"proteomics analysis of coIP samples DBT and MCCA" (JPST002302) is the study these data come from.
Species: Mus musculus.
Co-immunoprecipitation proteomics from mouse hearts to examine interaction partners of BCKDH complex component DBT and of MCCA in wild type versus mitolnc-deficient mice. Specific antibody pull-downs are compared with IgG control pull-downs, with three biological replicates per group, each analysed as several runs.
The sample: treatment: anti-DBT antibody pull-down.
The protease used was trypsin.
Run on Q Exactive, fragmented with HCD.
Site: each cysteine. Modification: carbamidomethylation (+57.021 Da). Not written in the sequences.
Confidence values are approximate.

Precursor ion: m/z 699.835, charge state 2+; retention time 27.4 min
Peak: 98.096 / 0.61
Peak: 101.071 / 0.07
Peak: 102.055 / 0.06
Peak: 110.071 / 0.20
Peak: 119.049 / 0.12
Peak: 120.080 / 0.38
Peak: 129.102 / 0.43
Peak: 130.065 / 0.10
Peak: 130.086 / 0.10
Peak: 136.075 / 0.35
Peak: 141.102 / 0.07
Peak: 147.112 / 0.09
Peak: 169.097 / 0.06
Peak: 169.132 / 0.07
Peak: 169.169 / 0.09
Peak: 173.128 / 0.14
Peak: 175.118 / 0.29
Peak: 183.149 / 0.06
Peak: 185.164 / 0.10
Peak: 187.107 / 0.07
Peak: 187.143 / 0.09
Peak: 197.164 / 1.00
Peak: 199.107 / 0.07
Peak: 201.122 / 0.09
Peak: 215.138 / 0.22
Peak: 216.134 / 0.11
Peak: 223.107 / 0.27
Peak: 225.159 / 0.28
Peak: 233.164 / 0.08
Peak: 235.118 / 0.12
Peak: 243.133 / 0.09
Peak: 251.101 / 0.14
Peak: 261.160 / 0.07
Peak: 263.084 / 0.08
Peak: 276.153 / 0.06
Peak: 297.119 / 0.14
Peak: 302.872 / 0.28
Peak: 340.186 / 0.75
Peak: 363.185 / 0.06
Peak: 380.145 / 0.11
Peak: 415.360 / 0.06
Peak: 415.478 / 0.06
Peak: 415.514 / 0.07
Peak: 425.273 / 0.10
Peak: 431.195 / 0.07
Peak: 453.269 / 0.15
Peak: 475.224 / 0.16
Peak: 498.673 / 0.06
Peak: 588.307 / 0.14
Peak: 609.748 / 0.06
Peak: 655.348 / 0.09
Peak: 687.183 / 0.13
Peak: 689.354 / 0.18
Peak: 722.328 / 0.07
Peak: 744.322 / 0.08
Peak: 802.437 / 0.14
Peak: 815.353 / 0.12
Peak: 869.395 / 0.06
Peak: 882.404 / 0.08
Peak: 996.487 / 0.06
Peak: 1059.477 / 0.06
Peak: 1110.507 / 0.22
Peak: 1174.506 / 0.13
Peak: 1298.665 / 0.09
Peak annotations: {"276.15": "y(2) +KE", "363.19": "y(3) +S", "744.32": "y(6) +YM[Oxidation]A", "815.35": "y(7) +A", "1059.48": "y(9) +LM", "1174.51": "y(10) +D", "225.16": "b(2) +[Delta:H(2)C(2)]-VV", "340.19": "b(3) +D", "453.27": "b(4) +L", "655.35": "b(6) +MA", "882.40": "y(8)-CH4SO", "1110.51": "y(10)-CH4SO", "98.10": "a(1)", "197.16": "a(2)", "425.27": "a(4)", "431.20": "internal-DLMA", "102.06": "imm(E)", "136.08": "imm(Y)"}
Interpretation: [Delta:H(2)C(2)]-VVDLMAYM[Oxidation]ASKE 85%
Modifications: an acetaldehyde adduct on the N-terminus and oxidation on M8
Calculated mass: 1397.6571 Da
Bonds covered: 7 of 11
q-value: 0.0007
Order taken from the database: V1-V2, Y7-A9, K11-E12